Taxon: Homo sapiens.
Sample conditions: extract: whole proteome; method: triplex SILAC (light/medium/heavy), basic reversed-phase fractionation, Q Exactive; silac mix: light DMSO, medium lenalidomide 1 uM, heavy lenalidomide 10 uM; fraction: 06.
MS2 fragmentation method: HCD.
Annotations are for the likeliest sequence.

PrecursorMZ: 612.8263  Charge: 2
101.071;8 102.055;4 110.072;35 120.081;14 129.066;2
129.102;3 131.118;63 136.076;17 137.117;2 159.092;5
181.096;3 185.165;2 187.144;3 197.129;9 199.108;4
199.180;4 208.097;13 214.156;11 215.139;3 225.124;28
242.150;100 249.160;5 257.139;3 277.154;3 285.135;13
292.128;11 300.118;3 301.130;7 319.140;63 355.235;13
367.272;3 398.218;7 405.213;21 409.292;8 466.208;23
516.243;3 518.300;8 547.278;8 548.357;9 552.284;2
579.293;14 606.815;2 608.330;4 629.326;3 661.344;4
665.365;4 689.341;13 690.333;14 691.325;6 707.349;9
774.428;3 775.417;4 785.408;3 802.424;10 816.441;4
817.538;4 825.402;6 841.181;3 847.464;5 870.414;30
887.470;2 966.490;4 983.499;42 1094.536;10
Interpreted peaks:
- 319.140: y2 +HY
- 466.208: y3 +F
- 579.293: y4 +L
- 707.349: y5 +Q
- 870.414: y6 +Y
- 983.499: y7 +L
- 242.150: b2 +LQ
- 355.235: b3 +L
- 518.300: b4 +Y
- 301.130: y2-H2O
- 1094.536: y8-NH3
- 225.124: b2-NH3
- 629.326: b5-NH3
- 214.156: a2
- 249.160: internal LY-CO
- 257.139: internal FH-CO
- 277.154: internal LY
- 285.135: internal FH
- 292.128: internal YQ
- 398.218: internal LFH
- 405.213: internal QLY
- 552.284: internal YQLF
- 101.071: imm(Q)
- 110.072: imm(H)
- 120.081: imm(F)
- 136.076: imm(Y)
Proposed peptides:
1. LQLYQLFHY (confidence 99%)
Molecular formula: C61H85N13O14; Mass error: +3.4 ppm; From protein: Ketosamine-3-kinase (FN3KRP, Q9HA64); Position in protein: 277-285; Organism: Homo sapiens